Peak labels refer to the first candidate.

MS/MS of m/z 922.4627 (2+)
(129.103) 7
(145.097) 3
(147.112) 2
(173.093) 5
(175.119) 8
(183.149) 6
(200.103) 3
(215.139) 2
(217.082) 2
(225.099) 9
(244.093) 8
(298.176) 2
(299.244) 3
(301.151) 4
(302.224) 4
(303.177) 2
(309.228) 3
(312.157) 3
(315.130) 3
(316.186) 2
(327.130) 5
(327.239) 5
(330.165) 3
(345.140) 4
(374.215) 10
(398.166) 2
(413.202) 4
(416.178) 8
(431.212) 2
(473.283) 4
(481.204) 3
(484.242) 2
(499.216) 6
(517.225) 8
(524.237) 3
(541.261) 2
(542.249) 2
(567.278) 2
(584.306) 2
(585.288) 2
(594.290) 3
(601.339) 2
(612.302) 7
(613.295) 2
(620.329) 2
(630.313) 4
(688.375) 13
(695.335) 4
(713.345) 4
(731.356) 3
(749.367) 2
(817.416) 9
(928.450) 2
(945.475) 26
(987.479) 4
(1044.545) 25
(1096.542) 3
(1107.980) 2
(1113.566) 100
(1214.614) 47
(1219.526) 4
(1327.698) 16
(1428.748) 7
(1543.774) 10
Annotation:
* 175.119 = y1 +R
* 303.177 = y2 +Q
* 374.215 = y3 +A
* 473.283 = y4 +V
* 601.339 = y5 +Q
* 688.375 = y6 +S
* 817.416 = y7 +E
* 945.475 = y8 +Q
* 1044.545 = y9 +V
* 1113.566 = y10 +S(-18.01)
* 1214.614 = y11 +T
* 1327.698 = y12 +L
* 1428.748 = y13 +T
* 1543.774 = y14 +D
* 173.093 = b2 +TA
* 301.151 = b3 +Q
* 416.178 = b4 +D
* 517.225 = b5 +T
* 630.313 = b6 +L
* 731.356 = b7 +T
* 928.450 = y8-17
* 1096.542 = y10-17
* 398.166 = b4-18
* 499.216 = b5-18
* 612.302 = b6-18
* 713.345 = b7-18
* 145.097 = a2
* 200.103 = int. AQ
* 215.139 = int. TL
* 217.082 = int. DT
* 244.093 = int. QD
* 298.176 = int. TLT-18
* 312.157 = int. DTL-18
* 315.130 = int. AQD
* 316.186 = int. TLT
* 327.130 = int. QDT-18
* 330.165 = int. DTL
* 345.140 = int. QDT
* 431.212 = int. DTLT
Candidate sequences:
#1 TAQDTLTS(-18.01)VQESQVAQR (90%)
Modifications: dehydration on S8 | Precursor mass error: +2.0 ppm | Share of listed intensity explained: 81% | Bonds covered: 15 of 16 | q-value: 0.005 | Protein match: Apolipoprotein C-III (APOC3, A0A452S109) | Order taken from the database: T1-A2

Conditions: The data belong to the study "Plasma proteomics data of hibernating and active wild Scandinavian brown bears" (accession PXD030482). Source organism: Ursus arctos arctos. Protein digestion was performed with trypsin. The instrument was Q Exactive HF, and the fragmentation method was HCD.